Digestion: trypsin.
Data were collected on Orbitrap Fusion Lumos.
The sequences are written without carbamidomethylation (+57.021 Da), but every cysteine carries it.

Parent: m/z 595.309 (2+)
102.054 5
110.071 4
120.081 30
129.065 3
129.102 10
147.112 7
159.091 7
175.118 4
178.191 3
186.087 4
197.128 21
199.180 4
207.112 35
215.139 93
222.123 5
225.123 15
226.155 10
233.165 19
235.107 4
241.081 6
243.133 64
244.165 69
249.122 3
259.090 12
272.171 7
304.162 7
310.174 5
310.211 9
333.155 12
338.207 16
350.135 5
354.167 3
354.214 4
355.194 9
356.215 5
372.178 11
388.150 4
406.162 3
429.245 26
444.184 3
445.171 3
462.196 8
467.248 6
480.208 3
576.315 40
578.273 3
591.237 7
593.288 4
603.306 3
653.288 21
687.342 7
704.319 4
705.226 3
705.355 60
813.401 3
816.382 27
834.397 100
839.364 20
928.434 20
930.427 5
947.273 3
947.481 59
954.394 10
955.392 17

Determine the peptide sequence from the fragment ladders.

The precursor m/z of 595.309 at charge 2+ translates to a neutral mass of 1188.603 Da.

From the C-terminus, the y series, with water plus one proton (19.018) as its origin:
y1 147.112: +128.094 = K
y2 244.165: +97.053 = P
y4 429.245: +185.080 = a gap, perhaps A + N, or G + Q
y5 576.315: +147.070 = F
y6 705.355: +129.040 = E
y7 834.397: +129.042 = E
y8 947.481: +113.084 = L/I
Delta mass, final y ion to intact peptide (MH+): 242.13 = a gap, perhaps E + L/I, or K + N

b series (read from the N-terminus; start 1.007, a proton):
b2 243.133: +242.126 = a gap, perhaps E + L/I, or K + N
b3 356.215: +113.082 = L/I

From these steps alone: (242.126 Da)LEEF(185.080 Da)PK. Mass does not tell L from I, so L stands for either.

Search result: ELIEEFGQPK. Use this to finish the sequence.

Gap 242.126 -> EL (242.127)
Gap 185.080 -> GQ (185.080)
Whole peptide: calculated 1188.603 Da, measured 1188.603.

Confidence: 0.99
Annotated peaks: y7 at 834.397 | a2 at 215.139 | y2 at 244.165 | b2 at 243.133 | y6 at 705.355 | y8 at 947.481 | y5 at 576.315 | imm(F) at 120.081 | y7-H2O at 816.382 | y4 at 429.245 | b8-H2O at 928.434 | b3-H2O at 338.207 | b2-H2O at 225.123 | internal-FGQ at 333.155 | internal-EE at 259.090 | internal-IEE at 372.178 | y1-H2O at 129.102 | y2-H2O at 226.155 | y3-NH3 at 355.194 | internal-EFGQ at 462.196 | y1 at 147.112 | y6-H2O at 687.342 | b4-H2O at 467.248 | internal-EE-H2O at 241.081 | a1 at 102.054 | b3 at 356.215 | internal-GQ at 186.087 | y3-H2O at 354.214 | internal-EEF-H2O at 388.150 | internal-IEE-H2O at 354.167 | internal-EEF at 406.162